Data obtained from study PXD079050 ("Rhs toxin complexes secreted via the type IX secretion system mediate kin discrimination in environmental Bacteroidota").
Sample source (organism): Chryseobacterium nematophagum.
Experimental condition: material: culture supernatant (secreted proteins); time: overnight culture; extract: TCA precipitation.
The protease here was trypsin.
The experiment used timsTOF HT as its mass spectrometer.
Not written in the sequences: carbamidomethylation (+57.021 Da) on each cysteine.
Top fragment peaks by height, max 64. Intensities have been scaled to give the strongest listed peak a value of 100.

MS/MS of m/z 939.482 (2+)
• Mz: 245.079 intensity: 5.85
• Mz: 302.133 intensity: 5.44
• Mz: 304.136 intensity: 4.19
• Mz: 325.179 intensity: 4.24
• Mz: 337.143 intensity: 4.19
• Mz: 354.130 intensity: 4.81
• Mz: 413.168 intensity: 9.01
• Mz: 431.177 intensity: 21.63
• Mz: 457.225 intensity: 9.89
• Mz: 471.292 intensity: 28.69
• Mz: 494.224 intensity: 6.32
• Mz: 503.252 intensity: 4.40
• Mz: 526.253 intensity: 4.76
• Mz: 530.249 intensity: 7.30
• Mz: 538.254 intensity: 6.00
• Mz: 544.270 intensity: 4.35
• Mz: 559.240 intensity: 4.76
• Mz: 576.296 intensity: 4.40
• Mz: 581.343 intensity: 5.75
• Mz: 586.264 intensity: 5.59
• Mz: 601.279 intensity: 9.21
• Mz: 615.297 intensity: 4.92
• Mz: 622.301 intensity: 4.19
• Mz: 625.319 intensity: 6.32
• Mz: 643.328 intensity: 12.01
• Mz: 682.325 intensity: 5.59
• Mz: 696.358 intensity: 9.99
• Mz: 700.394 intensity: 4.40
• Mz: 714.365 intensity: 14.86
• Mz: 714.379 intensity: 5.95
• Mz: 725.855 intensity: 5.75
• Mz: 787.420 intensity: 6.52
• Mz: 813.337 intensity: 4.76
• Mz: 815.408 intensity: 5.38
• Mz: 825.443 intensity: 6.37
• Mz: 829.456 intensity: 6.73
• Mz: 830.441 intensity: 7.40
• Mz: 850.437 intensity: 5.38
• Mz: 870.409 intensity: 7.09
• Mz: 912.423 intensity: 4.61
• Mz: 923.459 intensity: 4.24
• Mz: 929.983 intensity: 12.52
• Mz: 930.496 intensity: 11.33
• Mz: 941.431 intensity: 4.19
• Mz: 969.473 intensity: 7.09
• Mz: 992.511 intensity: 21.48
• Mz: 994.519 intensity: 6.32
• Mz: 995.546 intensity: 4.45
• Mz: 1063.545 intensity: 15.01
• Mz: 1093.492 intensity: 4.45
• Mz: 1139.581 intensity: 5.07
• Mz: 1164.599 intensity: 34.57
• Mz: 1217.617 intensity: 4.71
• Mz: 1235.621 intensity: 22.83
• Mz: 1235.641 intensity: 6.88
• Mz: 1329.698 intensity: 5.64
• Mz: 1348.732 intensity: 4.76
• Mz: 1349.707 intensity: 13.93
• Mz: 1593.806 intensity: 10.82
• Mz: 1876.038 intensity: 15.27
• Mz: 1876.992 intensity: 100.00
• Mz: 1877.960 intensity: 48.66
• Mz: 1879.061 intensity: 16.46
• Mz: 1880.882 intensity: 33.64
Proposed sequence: SVDEVLATAYETQPQVK
Probability correct: 99%
Modified residues: none; Molecular formula: C82H132N20O30; Calculated monoisotopic mass: 1876.9418 Da; Bond coverage: 10 of 16; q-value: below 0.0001; Order taken from the database: S1-D3, T12-Q13, P14-K17
Annotated peaks: b3 (302.133); b4-H2O (413.168); b4 (431.177); internal DEVL (457.225); y4 (471.292); b5 (530.249); b6-H2O (625.319); b6 (643.328); b7-H2O (696.358); y6 (700.394); b7 (714.365); a8 (787.420); b8 (815.408); y7 (829.456); y8 (992.511); y9 (1063.545); y10 (1164.599); y11-H2O (1217.617); y11 (1235.621); y12 (1348.732)